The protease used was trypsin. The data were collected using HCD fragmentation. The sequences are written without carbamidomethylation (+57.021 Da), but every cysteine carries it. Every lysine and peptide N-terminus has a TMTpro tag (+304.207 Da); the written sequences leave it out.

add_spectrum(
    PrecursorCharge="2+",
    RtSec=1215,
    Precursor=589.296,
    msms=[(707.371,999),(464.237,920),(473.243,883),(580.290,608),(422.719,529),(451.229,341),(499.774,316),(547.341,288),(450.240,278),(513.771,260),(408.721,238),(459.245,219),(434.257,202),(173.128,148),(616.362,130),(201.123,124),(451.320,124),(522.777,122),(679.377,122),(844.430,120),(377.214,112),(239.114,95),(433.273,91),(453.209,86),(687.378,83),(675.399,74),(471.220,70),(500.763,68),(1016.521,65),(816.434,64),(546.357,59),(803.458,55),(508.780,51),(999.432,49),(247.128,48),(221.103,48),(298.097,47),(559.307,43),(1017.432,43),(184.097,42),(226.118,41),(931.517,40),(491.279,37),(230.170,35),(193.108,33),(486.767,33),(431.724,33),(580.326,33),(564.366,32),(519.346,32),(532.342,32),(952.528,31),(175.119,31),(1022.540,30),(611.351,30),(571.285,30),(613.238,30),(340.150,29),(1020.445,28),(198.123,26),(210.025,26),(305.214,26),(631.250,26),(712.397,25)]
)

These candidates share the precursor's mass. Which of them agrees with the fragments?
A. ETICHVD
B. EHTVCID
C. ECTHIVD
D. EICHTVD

D; EICHTVD.

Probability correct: 98%
Matched peaks: 173.128 (internal TV-28), 201.123 (internal TV), 221.103 (internal HT-18), 239.114 (internal HT), 298.097 (internal CH), 305.214 (intact tag), 422.719 (b4^2+), 434.257 (b1), 453.209 (y4-18), 464.237 (b5-18^2+), 471.220 (y4), 473.243 (b5^2+), 513.771 (b6-18^2+), 519.346 (a2), 522.777 (b6^2+), 547.341 (b2), 580.290 (prec-18^2+), 613.238 (y5-18), 631.250 (y5), 679.377 (a3), 707.371 (b3), 816.434 (a4), 844.430 (b4)